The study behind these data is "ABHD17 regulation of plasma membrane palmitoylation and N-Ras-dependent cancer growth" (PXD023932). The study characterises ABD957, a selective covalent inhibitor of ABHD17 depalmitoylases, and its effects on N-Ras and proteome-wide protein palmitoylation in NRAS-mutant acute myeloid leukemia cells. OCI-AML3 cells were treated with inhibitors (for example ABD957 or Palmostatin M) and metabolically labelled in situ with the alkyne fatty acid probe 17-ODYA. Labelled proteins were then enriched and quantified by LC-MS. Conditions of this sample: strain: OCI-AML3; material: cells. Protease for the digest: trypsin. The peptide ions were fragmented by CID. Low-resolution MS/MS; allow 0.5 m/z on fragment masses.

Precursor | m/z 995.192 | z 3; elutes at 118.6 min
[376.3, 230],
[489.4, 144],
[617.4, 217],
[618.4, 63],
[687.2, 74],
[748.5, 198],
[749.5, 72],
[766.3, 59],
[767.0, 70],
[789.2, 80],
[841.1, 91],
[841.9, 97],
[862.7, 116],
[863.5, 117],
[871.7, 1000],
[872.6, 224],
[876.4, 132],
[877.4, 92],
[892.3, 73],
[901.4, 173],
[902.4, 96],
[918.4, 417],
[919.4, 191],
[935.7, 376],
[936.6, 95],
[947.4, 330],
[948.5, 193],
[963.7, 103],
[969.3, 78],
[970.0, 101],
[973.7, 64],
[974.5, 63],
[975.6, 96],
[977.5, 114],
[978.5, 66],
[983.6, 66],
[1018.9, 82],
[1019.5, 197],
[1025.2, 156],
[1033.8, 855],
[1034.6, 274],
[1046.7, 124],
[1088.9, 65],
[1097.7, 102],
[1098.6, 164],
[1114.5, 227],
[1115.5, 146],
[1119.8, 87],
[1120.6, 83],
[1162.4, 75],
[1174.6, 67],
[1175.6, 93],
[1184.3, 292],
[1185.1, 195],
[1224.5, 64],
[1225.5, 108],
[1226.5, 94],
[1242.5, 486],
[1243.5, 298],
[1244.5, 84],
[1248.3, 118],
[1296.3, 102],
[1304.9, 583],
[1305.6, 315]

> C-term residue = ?
Lysine, written K.

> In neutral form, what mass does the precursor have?
2982.554 Da = 3 × (m/z − 1.00728).

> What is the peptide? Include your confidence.
NPSTNFQEPVQPLTQQQVAQMQLK(+229.16)
How sure: almost certain, 99%
Could also be: n/a

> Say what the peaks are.
y1 376.3, y2 489.4, y3 617.4, y3 iso1 618.4, y4 748.5, y4 iso1 749.5, y11++ 766.3, b7 789.2, b15++ 841.9, y13++ 871.7, y5 876.4, y5 iso1 877.4, b8-NH3 901.4, b8-NH3 iso1 902.4, b8 918.4, b8 iso1 919.4, y14++ 935.7, y6 947.4, y6 iso1 948.5, b18++ 1018.9, y16++ 1033.8, y7 1046.7, b10 1114.5, b10 iso1 1115.5, y18++ 1162.4, y8 1174.6, b21++ 1184.3, b11-H2O 1224.5, b11-NH3 1225.5, b11-NH3 iso1 1226.5, b11 1242.5, b11 iso1 1243.5, b22++ 1248.3, b23++ 1304.9

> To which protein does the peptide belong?
Spermidine synthase (SRM, P19623), residues 254 to 277.